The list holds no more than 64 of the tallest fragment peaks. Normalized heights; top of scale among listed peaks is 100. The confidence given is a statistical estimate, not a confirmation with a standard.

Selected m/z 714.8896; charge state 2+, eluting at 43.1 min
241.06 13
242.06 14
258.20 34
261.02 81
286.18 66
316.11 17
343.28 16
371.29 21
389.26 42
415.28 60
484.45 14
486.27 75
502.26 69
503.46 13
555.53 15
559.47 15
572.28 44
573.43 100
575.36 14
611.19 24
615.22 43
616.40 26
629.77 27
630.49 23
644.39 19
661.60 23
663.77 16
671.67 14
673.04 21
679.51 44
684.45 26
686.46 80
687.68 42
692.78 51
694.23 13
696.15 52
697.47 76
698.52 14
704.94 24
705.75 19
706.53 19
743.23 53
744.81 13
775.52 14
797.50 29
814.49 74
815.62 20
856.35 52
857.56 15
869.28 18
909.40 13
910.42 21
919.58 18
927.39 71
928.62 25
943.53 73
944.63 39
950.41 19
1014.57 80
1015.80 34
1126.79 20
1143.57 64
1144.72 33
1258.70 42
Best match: [Carbamidomethyl]-LDEAEQLALKGGK
Conf.: 0.45
Also possible: [Carbamidomethyl]-LDEAEQIALKGGK [0.45]
I/L variants: identical fragment masses.
Neutral mass: 1427.765 Da
Ions assigned for the first candidate:
258.20	a2
261.02	y3
286.18	b2
371.29	y4-H2O
389.26	y4
415.28	b3
486.27	b4
502.26	y5
503.46	y5 M+1
572.28	y11++
573.43	y6
615.22	b5
629.77	y12++
686.46	y7
743.23	b6
797.50	y8-NH3
814.49	y8
815.62	y8 M+1
856.35	b7
909.40	b8-H2O
910.42	b8-NH3
927.39	b8
943.53	y9
944.63	y9 M+1
1014.57	y10
1143.57	y11
1144.72	y11 M+1
1258.70	y12

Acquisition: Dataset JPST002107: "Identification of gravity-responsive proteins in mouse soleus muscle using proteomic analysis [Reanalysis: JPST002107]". The origin of the sample is Mus musculus. The peptides come from proteins digested with trypsin. Fragmentation was carried out by CID, with LTQ Orbitrap Elite as the instrument. Fragment m/z values are accurate only to about 0.5.